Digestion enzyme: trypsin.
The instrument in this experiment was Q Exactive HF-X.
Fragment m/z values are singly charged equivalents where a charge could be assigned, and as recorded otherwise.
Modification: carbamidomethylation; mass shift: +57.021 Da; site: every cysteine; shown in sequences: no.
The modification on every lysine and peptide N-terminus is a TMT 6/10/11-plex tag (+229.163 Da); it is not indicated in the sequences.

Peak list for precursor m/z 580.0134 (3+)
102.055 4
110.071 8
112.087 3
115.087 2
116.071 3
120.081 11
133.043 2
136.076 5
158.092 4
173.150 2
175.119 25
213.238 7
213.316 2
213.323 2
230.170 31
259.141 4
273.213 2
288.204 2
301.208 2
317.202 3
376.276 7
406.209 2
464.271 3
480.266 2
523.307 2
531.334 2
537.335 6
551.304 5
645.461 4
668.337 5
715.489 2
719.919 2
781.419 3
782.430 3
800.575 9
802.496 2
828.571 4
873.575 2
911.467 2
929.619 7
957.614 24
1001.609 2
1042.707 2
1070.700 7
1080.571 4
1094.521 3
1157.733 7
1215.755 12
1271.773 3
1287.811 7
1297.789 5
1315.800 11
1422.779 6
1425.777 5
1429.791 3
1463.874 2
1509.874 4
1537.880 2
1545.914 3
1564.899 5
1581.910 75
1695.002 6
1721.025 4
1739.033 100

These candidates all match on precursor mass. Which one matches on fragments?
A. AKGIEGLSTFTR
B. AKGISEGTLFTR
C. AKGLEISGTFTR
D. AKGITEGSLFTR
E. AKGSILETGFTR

C

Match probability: 99%
Peak assignments: imm(E) (102.055); imm(R-NH3) (112.087); imm(F) (120.081); y1-NH3 (158.092); y1 (175.119); tag ion (230.170); y2-NH3 (259.141); a1 (273.213); b1 (301.208); y3-NH3 (406.209); y6 (668.337); b3 (715.489); y7 (781.419); a4 (800.575); b4 (828.571); a5 (929.619); b5 (957.614); a6 (1042.707); b6 (1070.700); y10 (1080.571); b7 (1157.733); a9 (1287.811); b9-H2O (1297.789); b9 (1315.800); b11-H2O (1545.914)